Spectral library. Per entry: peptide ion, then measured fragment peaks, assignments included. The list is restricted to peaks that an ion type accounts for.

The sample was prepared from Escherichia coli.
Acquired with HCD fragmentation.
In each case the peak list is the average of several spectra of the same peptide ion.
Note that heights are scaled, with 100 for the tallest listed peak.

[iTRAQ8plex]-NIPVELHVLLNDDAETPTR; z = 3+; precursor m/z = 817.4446
102.056 5 Imm-E
110.072 100 Imm-H
175.120 7 y1
197.129 4 internal PV
209.141 5 internal HV-CO
237.135 4 internal HV
251.152 4 internal LH
305.211 5 cleaved tag
326.173 9 internal PVE
356.194 6 y3-NH3
373.221 4 y3
419.254 18 b1
474.270 8 y4
504.345 6 a2
532.339 27 b2
554.328 21 b7++
603.863 8 b8++
674.349 11 y6
728.462 5 b4
789.374 7 y7
857.505 20 b5
970.590 27 b6
1018.447 11 y9
1131.533 12 y10
1244.619 18 y11
1343.688 9 y12
Reliability: 99%

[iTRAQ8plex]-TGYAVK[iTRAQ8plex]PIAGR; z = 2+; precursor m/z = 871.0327
175.120 73 y1
305.212 53 cleaved tag
406.259 43 b1
463.279 38 b2
513.315 100 y5
626.346 45 b3
697.381 41 b4
862.025 38 prec-H2O++
862.521 45 prec-NH3++
945.605 30 y6
1044.671 31 y7
1115.714 37 y8
1228.741 31 b6
1278.762 31 y9
1335.814 80 y10
Reliability: 99%

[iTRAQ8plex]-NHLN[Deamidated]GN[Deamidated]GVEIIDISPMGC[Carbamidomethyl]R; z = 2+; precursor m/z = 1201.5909
110.072 22 Imm-H
175.119 22 y1
251.152 10 internal HL
305.209 13 cleaved tag
419.253 93 b1
528.317 42 a2
556.313 83 b2
603.237 24 y5-NH3
620.266 28 y5
641.405 19 a3
669.396 52 b3
690.274 11 y6-NH3
707.296 27 y6
767.401 13 b4-NH3
784.424 87 b4
820.381 100 y7
935.404 17 y8
956.474 41 b6
1161.579 13 y10
1193.083 16 prec-NH3++
1193.567 14 prec-NH3++ isotope
1446.712 100 y13
1561.724 9 y14
1582.822 13 b12
1618.764 66 y15
1733.789 31 y16
1846.882 12 y17
1847.856 12 y17 isotope
Reliability: 99%